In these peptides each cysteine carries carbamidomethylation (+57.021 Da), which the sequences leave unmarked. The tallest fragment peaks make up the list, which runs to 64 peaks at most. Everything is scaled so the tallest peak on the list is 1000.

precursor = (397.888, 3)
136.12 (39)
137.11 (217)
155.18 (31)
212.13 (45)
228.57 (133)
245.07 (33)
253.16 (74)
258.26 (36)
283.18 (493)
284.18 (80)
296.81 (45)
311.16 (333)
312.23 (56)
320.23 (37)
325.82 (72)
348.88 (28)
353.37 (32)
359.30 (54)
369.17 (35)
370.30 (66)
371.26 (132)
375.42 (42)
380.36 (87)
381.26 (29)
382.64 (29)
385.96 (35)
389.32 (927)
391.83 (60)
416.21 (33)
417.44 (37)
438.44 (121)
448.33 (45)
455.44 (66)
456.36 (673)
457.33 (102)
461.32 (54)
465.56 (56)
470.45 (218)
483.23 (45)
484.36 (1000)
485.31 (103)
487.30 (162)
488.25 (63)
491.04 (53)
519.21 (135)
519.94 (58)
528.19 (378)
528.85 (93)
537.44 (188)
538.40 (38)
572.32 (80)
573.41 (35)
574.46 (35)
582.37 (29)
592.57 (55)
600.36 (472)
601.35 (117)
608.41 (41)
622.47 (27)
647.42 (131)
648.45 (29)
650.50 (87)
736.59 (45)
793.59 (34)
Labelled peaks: 136.12: Imm-Y, 137.11: y1-18, 155.18: y1, 212.13: y2, 253.16: b2, 296.81: y5(2+), 353.37: y6(2+), 359.30: y3, 416.21: b3, 417.44: b7(2+), 438.44: y4-18, 456.36: y4, 457.33: y4+i, 470.45: y8(2+), 487.30: b4, 488.25: b4+i, 528.19: y9(2+), 592.57: y5, 600.36: b5, 601.35: b5+i, 736.59: b6
Match: HDYALK[Label:13C(6)15N(2)]PFGK[Label:13C(6)15N(2)] (almost certain)
Monoisotopic mass: 1190.6419 Da | Explained intensity: 37%

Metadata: Sample organism: Staphylococcus aureus subsp. aureus str. Newman. The protein sample was treated with trypsin for digestion. Fragment ions were generated by CID. Expect fragment mass errors of up to 0.5 m/z.